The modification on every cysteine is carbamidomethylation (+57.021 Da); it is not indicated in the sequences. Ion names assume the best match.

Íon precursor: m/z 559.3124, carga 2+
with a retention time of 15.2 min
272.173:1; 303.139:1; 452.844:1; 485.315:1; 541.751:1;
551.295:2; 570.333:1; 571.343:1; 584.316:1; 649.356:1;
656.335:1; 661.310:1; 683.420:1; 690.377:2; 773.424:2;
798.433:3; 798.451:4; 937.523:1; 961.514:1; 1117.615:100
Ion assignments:
- y2, 272.173
- y5, 570.333
- y6, 683.420
- y7, 798.451
- y8-NH3, 937.523
- b2-NH3, 303.139
- p, 1117.615
Peptide matches:
#1 YRDIVAQPR | strong
Chemical formula: C49H80N16O14
Monoisotopic mass: 1116.6040 Da
Explained intensity: 85%
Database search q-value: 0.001
Taxon: Brucella abortus
Measured neutral mass: 1116.610 Da
Order taken from the database: Y1-R2, V5-Q7, P8-R9

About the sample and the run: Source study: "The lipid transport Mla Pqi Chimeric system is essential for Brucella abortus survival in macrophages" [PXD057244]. Source organism: Brucella abortus. Cells lysed with DDM buffer and sonicated; avidin blocking; MpcA-StrepTag affinity purification on MagStrep XT beads; FASP tryptic digestion; LC-MS/MS on a timsTOF Pro. Experimental condition: material: cell lysate; extract: Strep-tag affinity pull-down of MpcA (MagStrep XT beads). enzyme=trypsin. The instrument used was timsTOF Pro.